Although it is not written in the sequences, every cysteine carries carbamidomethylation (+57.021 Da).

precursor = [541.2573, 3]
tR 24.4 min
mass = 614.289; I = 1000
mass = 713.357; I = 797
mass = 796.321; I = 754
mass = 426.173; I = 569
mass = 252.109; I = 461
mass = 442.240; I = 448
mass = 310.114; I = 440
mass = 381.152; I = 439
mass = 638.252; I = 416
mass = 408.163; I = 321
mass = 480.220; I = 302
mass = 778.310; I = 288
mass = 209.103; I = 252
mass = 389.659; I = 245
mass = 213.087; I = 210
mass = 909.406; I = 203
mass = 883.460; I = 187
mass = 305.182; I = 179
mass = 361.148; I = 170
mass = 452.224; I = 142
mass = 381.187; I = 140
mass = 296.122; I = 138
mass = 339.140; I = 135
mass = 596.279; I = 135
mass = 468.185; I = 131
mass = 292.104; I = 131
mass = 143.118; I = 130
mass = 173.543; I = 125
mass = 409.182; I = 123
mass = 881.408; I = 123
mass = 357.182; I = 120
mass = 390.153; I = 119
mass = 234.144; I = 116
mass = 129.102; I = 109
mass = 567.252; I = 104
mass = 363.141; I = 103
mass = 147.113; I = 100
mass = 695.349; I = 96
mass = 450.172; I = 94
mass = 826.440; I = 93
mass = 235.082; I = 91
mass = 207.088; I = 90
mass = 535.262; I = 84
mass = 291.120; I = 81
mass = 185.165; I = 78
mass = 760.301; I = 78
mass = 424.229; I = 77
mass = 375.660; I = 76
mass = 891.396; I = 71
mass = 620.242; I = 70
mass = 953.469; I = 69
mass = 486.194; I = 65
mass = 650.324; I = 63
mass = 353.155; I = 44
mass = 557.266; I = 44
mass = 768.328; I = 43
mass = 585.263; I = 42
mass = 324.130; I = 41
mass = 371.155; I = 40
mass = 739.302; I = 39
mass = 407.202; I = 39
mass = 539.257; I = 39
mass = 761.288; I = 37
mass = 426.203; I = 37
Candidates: {"HNSSPDTGLVGDHASK": 0.99}
Elemental formula: C66H104N22O26
Calculated mass: 1620.7492 Da
Error: +0.5 ppm
Intensity explained: 79%
Backbone bonds with an ion: 13 of 15
Neutral mass: 1620.750 Da
Ions assigned:
ion	m/z
y1-H2O	129.102
y1	147.113
internal HA	209.103
internal PD	213.087
y2	234.144
b2-NH3	235.082
b2	252.109
y3	305.182
internal GDH	310.114
internal DHA	324.130
b3	339.140
y7^2	357.182
b7-H2O^2	361.148
internal PDTG	371.155
internal GDHA	381.152
b8-H2O^2	389.659
b8-NH3^2	390.153
b4-H2O	408.163
internal VGDH	409.182
y4-H2O	424.229
b4	426.173
y4	442.240
y5-H2O	539.257
y5	557.266
y6-H2O	596.279
y6	614.289
b6-H2O	620.242
b6	638.252
y7-H2O	695.349
y7	713.357
b7	739.302
a8	768.328
b8-H2O	778.310
b8	796.321
y8	826.440
a9	881.408
y9	883.460
b9-H2O	891.396
b9	909.406

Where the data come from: Proteins were cut into peptides with trypsin. Mass spectrometer: Orbitrap Fusion.